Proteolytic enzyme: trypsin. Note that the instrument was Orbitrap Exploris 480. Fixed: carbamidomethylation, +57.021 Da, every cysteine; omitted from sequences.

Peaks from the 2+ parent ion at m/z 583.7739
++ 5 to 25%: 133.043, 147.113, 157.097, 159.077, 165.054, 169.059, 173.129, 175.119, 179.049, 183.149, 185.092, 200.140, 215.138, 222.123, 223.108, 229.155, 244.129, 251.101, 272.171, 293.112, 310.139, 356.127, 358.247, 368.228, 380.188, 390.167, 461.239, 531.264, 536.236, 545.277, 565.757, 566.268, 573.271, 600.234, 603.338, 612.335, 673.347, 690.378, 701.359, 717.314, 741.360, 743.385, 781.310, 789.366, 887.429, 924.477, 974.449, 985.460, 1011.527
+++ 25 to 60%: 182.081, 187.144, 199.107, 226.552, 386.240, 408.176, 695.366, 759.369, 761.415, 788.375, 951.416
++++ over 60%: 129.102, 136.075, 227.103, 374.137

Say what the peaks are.
182.08 -> y1+ +Y | 408.18 -> y3+ +PE | 781.31 -> y6+ +PEM[Oxidation] | 200.14 -> b2+ +KA | 386.24 -> b4+ +SV | 612.34 -> b6+ +PE | 759.37 -> b7+ +M[Oxidation] | 380.19 -> b7++ | 985.46 -> b9+ +PE | 293.11 -> y2-H2O+ | 390.17 -> y3-H2O+ | 974.45 -> y9-CH4SO+ | 368.23 -> b4-H2O+ | 741.36 -> b7-H2O+ | 358.25 -> a4+ | 356.13 -> PEM[Oxidation]-H2O internal | 374.14 -> PEM[Oxidation] internal | 600.23 -> PEM[Oxidation]PE internal | 136.08 -> immonium Y

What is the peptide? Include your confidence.
1. KASVPEM[Oxidation]PEY, probability 0.99
Probable co-eluting peptide: GVSYASATNAVK (2+, m/z 584.30): 147.11 -> y1+ | 157.10 -> b2+ | 244.13 -> b3+ | 690.38 -> y7+ | 761.42 -> y8+ | 924.48 -> y9+